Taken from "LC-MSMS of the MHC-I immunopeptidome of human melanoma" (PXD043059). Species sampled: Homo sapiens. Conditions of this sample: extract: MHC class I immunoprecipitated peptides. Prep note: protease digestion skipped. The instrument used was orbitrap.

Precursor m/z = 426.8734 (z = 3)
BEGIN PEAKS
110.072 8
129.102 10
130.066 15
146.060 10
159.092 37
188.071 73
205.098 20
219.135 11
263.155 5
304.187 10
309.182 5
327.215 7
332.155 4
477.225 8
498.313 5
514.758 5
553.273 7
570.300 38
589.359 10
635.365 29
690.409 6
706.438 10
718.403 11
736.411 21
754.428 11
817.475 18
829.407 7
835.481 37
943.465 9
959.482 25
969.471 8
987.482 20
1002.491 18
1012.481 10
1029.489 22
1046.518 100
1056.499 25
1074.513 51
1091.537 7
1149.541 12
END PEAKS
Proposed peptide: RVAQDCRGTSW 99%
Mods: none | Elemental formula: C52H83N19O17S | Theoretical neutral mass: 1277.5935 Da | Precursor mass error: +3.8 ppm | Bond coverage: 5 of 10 | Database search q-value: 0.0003 | From protein: Nephrocystin-4 (NPHP4, O75161) | Precursor neutral mass: 1277.598 Da
Peak identities:
1046.52 a10
1074.51 b10
570.30 b5
159.09 imm. W
1056.50 b10-18
959.48 a9
205.10 y1
987.48 b9
219.14 b4-18(2+)
969.47 b9-18
829.41 b7
553.27 b5-17
327.22 b3